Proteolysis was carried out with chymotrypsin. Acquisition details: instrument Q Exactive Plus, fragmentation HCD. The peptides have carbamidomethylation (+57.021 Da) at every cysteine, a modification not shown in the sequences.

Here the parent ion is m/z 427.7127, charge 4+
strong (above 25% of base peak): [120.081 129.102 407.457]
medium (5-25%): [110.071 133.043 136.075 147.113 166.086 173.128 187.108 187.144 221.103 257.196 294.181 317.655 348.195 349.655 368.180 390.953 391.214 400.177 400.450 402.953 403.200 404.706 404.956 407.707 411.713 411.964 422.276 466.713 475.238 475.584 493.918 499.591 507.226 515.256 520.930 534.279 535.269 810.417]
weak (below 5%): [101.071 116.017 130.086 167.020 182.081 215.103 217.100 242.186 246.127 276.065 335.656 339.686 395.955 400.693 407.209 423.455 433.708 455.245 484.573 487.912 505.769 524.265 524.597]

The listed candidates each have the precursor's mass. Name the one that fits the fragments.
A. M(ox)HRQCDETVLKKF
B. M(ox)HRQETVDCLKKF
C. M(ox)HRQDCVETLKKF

B = M(ox)HRQETVDCLKKF. Series b and y, matched ions: 5 for A, 12 for B and 5 for C.

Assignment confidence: secure
Explained peaks: 101.071 imm Q, 110.071 imm H, 120.081 imm F, 133.043 imm C(cam), 166.086 y1, 221.103 b3^2, 294.181 y2, 339.686 y5-17^2, 348.195 y5^2, 349.655 b5^2, 390.953 y12^4, 400.177 b6^2, 411.713 prec-64^4, 411.964 prec-64^4 isotope, 422.276 y3, 423.455 prec-17^4, 455.245 y7^2, 505.769 y8^2, 507.226 b8^2, 515.256 internal RQET, 520.930 y12^3, 810.417 y6